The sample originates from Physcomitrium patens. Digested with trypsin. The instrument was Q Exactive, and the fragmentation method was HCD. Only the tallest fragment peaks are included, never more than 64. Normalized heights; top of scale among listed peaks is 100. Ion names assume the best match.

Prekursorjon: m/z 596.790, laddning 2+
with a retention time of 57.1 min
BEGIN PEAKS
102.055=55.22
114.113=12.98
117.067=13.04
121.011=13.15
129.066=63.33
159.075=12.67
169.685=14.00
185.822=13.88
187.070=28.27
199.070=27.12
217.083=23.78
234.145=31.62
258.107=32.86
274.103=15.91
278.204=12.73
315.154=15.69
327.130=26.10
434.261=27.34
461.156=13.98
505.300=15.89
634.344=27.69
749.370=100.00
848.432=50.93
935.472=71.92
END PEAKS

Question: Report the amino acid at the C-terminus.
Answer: Residue: lysine (K).

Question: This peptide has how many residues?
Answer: 12 residues.

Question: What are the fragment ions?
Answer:
mz,ion
234.15,y2 +SK
434.26,y4 +SI
505.30,y5 +A
634.34,y6 +E
749.37,y7 +D
848.43,y8 +V
935.47,y9 +S
129.07,b2 +AG
258.11,b3 +E
327.13,b4-H2O
159.08,int(AS)
187.07,int(GE)
199.07,int(ES-H2O)
217.08,int(ES)
274.10,int(GES)
102.06,immonium E

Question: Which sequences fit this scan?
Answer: {"AGESVDEASISK": 0.99}

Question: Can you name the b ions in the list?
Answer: b2 and b3.

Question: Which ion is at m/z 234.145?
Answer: m/z 234.145 represents y2, namely the last 2 residues (SK), charge 1+.

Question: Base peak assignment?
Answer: Ion y7 is the peak at m/z 749.370: the last 7 residues (DEASISK), charge 1+.